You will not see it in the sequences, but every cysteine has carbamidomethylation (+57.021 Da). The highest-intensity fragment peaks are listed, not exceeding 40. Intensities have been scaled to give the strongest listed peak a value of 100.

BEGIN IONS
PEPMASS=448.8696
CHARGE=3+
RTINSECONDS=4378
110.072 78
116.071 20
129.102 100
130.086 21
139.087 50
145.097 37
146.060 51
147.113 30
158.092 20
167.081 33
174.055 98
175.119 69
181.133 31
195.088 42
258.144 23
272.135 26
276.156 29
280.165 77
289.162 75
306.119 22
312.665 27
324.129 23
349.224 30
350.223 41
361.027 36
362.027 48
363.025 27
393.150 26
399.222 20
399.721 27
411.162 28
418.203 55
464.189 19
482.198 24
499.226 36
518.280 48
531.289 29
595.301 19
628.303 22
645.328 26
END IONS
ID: [Acetyl]-MM[Oxidation]RRT[Phospho]LENR (medium); alternatively [Acetyl]-M[Oxidation]MRRT[Phospho]LENR (very low)
Positional isomers that this scan does not fully resolve.
Protein match: CBY1-interacting BAR domain-containing protein 1 (CIBAR1, A1XBS5) | Residues: 1-9 | Taxon: Homo sapiens | Precursor neutral mass: 1343.587 Da
Peak assignments under the best match: {"175.12": "y1", "289.16": "y2", "418.20": "y3", "531.29": "y4", "158.09": "y1-NH3", "272.14": "y2-NH3"}

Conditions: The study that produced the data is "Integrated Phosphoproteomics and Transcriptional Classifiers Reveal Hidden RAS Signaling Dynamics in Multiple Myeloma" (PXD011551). Sample organism: Homo sapiens. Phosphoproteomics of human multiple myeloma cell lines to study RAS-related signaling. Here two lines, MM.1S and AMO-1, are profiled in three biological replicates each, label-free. Sample conditions: health: multiple myeloma; strain: AMO-1; extract: phosphopeptide enrichment (Fe3+-IMAC). The protease here was trypsin. The instrument was Q Exactive Plus, and the fragmentation method was HCD.